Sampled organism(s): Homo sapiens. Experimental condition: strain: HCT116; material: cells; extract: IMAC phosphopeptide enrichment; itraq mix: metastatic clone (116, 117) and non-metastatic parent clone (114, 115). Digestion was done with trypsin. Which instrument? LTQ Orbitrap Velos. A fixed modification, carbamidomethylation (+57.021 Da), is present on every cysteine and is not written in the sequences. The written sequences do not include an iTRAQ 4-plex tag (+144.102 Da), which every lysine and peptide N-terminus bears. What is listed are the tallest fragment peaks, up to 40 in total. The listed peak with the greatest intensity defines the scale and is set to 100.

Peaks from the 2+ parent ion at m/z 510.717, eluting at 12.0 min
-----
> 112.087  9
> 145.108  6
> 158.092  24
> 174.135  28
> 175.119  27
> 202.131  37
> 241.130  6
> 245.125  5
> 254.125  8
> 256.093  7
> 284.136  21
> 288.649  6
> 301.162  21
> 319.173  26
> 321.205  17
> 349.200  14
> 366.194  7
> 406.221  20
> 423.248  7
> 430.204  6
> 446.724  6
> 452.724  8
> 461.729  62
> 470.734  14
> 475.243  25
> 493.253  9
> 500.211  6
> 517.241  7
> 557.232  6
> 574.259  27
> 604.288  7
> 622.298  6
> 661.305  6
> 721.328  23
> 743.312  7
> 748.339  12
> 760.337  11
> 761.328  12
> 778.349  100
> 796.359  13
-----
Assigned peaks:
prec-H3PO4(2+)	461.729
b1	202.131
a1	174.135
y1	175.119
y6-H3PO4	574.259
b4-H2O	475.243
y1-NH3	158.092
y7-H3PO4	721.328
y3-H3PO4	301.162
b3	406.221
a2	321.205
b2	349.200
b7-H3PO4	748.339
immonium R-NH3	112.087
b4	493.253
b5-H2O	604.288
y5-H3PO4	517.241
b5	622.298
b6-H2O	661.305
cleaved tag	145.108
y4-H3PO4	430.204
Peptide call: GFGSEGS[+79.9663]R
Conf.: 0.60
Alternative assignments: GFGS[+79.9663]EGSR (0.40)
Protein's organism: Homo sapiens | Observed mass: 1019.419 Da